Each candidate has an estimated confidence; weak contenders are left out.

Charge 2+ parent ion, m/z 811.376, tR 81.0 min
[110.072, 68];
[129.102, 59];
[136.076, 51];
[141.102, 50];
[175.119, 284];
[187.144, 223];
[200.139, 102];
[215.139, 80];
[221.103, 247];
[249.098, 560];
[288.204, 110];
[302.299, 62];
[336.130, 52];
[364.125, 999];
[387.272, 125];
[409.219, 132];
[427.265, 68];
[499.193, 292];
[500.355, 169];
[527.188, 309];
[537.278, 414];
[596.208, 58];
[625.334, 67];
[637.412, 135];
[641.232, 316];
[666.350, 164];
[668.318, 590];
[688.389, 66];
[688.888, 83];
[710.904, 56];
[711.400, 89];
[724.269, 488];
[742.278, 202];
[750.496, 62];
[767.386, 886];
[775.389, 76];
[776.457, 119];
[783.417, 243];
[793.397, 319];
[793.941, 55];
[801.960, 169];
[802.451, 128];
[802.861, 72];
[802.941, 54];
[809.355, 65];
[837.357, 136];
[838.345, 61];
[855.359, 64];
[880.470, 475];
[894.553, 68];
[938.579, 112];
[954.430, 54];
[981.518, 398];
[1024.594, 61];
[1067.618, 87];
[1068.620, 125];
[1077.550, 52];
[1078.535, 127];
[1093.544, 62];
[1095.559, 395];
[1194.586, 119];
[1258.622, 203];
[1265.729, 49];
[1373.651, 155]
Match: (-17.03)-QHDYNTIVMGASFR (99%)
Molecular formula: C71H104N20O22S
Calculated monoisotopic mass: 1620.7355 Da
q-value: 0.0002
From protein: Transaldolase (A0A0F7SQE1)
Measured neutral mass: 1620.737 Da
Fragment ions: 110.072 = immonium H, 136.076 = immonium Y, 175.119 = y1, 187.144 = internal TI-CO, 215.139 = internal TI, 221.103 = a2, 249.098 = b2, 336.130 = a3, 364.125 = b3, 409.219 = y3, 499.193 = a4, 527.188 = b4, 537.278 = y5, 641.232 = b5, 668.318 = y6, 724.269 = b6-H2O, 742.278 = b6, 767.386 = y7, 802.861 = p-NH3²⁺, 837.357 = b7-H2O, 855.359 = b7, 880.470 = y8, 954.430 = b8, 981.518 = y9, 1077.550 = y10-H2O, 1078.535 = y10-NH3, 1095.559 = y10, 1258.622 = y11, 1373.651 = y12

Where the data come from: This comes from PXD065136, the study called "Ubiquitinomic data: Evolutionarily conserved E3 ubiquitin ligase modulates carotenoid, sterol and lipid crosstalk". The sample was prepared from Phaffia rhodozyma. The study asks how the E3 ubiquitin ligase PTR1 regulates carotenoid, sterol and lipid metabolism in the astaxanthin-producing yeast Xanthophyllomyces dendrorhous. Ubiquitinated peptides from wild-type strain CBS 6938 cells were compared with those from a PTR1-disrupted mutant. Sample details: strain: CBS 6938; genotype: wild type; material: cells; time: 12 h culture; extract: K-ε-GG ubiquitin remnant peptide enrichment. Protein digestion was performed with trypsin. Instrument and fragmentation method: Q Exactive HF-X, HCD.